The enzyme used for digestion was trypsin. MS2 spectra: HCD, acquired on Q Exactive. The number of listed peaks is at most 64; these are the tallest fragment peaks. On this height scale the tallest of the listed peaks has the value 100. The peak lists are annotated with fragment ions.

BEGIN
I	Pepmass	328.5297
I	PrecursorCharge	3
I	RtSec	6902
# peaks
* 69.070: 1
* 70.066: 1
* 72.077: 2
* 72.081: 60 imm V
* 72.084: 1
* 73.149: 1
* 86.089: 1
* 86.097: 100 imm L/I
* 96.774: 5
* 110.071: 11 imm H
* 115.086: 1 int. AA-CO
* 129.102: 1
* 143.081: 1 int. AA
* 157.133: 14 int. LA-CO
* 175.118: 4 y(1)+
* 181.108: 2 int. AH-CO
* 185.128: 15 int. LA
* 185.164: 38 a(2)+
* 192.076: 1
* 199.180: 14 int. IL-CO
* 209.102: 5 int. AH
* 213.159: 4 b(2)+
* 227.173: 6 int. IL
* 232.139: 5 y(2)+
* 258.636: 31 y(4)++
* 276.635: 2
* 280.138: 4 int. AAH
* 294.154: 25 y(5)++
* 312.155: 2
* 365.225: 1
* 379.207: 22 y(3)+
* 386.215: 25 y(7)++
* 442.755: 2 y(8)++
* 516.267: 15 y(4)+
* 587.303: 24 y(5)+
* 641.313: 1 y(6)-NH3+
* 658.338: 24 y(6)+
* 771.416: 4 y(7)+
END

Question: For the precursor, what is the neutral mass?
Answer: Take the m/z, subtract 1.00728, multiply what remains by 3, and you get 982.567 Da.

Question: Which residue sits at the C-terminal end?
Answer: R, that is, arginine.

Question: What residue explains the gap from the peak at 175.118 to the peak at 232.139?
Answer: For a gap of 57.021, the match is glycine (G), with residue mass 57.021.

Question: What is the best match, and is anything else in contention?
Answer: VILAAHFGR [99%]